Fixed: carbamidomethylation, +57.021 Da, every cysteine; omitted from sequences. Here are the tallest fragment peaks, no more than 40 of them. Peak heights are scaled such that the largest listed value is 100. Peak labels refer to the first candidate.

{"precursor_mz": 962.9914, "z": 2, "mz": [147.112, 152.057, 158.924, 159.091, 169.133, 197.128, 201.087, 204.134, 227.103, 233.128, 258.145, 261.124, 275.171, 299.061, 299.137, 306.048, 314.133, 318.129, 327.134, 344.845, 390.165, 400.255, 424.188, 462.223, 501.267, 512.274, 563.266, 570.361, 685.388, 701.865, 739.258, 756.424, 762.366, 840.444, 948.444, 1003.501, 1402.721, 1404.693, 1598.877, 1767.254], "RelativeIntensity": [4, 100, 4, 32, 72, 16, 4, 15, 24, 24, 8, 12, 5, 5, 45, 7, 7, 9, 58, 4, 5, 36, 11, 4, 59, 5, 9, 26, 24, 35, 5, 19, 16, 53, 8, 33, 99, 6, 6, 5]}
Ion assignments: y1 147.112; y2 204.134; y4 400.255; y6 570.361; y7 685.388; y8 756.424; y14 1402.721; y14++ 701.865; b2 327.134; b3 424.188; a2 299.137; internal PV-CO 169.133; internal PV 197.128; internal YP-CO 233.128; internal SGL 258.145; internal YP 261.124; internal PYE 390.165
Likeliest peptide: YYPVPYESGLAN[Deamidated]GLPVGK (prob. 99%)
Elemental formula: C91H133N19O27 | Mass error: +3.3 ppm | Matched intensity: 55% | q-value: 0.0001 | Protein match: 32 kDa beta-galactoside-binding lectin (lec-1, P36573) | Location: 147-164 | Species: Caenorhabditis elegans | Measured neutral mass: 1923.968 Da

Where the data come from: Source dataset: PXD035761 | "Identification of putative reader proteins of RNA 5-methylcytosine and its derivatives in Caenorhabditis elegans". Sample organism: Caenorhabditis elegans. Whole-worm lysate pulldown with biotinylated modified RNA baits; TCEP reduction, iodoacetamide alkylation, Lys-C/trypsin digestion, C18 desalting; nano RP-LC (50 cm EASY-Spray C18, 4 h gradient) on Q Exactive, DDA top-15 HCD; MaxQuant, iBAQ. Protease used: trypsin. Instrument = Q Exactive. The software merged each recognised isotope cluster into one peak at charge 1.